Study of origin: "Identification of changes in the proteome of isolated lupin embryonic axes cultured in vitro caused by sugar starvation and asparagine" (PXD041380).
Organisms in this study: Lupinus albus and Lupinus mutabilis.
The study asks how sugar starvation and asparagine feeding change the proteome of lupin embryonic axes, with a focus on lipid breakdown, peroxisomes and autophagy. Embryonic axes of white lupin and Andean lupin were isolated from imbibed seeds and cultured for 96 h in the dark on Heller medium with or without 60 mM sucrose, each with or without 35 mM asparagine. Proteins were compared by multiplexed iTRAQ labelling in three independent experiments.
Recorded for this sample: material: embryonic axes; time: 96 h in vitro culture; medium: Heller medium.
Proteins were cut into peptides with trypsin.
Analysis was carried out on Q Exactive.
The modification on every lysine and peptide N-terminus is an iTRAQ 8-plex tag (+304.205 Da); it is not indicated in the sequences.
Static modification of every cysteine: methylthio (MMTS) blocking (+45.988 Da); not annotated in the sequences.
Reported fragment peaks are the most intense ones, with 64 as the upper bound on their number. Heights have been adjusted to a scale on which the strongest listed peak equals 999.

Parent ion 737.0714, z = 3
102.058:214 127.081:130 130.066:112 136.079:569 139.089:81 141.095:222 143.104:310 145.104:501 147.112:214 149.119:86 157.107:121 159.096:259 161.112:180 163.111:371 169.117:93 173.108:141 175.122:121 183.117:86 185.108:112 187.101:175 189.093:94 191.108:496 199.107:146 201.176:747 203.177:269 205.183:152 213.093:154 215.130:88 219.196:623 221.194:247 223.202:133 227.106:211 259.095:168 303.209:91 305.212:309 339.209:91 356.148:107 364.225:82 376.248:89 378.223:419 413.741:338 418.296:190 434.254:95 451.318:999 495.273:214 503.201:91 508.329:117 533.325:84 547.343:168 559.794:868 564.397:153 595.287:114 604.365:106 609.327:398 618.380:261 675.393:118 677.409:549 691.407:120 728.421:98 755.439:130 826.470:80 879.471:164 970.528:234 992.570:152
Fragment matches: 451.32 -> y1 +K | 677.41 -> y3 +PE | 339.21 -> y3^2 | 879.47 -> y5 +SD | 992.57 -> y6 +L | 434.25 -> b1 +E | 547.34 -> b2 +L | 618.38 -> b3 +A | 755.44 -> b4 +H | 378.22 -> b4^2 | 826.47 -> b5 +A | 413.74 -> b5^2 | 495.27 -> b6^2 +Y | 559.79 -> b7^2 +E | 609.33 -> b8^2 +V | 305.21 -> tag ion
Match: ELAHAYEVLSDPEK
Confidence in the match: almost certain
Next best: nothing close
Calculated mass: 2208.1888 Da
Share of listed intensity explained: 36%
Backbone bonds with an ion: 11 of 13
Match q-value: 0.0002
Precursor neutral mass: 2208.192 Da
Stretches of unproven order: S10-D11, P12-E13